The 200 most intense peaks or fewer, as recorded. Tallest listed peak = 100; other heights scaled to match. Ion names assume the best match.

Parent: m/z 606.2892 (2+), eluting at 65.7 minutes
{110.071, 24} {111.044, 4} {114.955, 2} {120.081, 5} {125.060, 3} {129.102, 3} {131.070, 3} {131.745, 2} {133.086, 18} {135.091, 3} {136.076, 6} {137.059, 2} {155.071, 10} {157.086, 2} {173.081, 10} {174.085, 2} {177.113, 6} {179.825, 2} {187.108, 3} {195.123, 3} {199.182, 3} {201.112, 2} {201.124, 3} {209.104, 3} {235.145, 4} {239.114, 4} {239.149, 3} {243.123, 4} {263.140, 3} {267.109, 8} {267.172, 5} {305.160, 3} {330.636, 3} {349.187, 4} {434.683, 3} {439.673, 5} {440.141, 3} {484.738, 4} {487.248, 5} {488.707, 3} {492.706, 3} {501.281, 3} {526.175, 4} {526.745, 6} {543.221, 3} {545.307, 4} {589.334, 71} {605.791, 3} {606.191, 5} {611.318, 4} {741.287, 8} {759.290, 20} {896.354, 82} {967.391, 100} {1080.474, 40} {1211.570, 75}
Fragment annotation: 967.39 b8, 896.35 b7, 1211.57 parent, 1080.47 b9, 110.07 imm H, 759.29 b6, 741.29 b6-18, 267.11 b2, 120.08 imm F, 439.67 b7-18^2, 239.11 a2, 543.22 b4, 209.10 int(HA)
Best hit: HEEFSEHALL, 98%
Formula: C54H78N14O18 | Precursor error: +1.6 ppm | Cleavages seen: 6 of 9 | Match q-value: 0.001 | Protein: Exosome complex exonuclease RRP44 (DIS3, Q9Y2L1) | Location: 679-688 | Residues whose order the peaks leave open: H1-E2, E3-F4, S5-E6

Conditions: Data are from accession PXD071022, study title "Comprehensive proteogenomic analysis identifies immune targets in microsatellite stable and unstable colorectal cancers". Source organism: Homo sapiens. The sample: material: primary tumor tissue (colon); clinical group: colorectal adenocarcinoma; extract: HLA class I peptides (W6/32 immunoprecipitation). Protease: none. MS instrument: Orbitrap Ascend.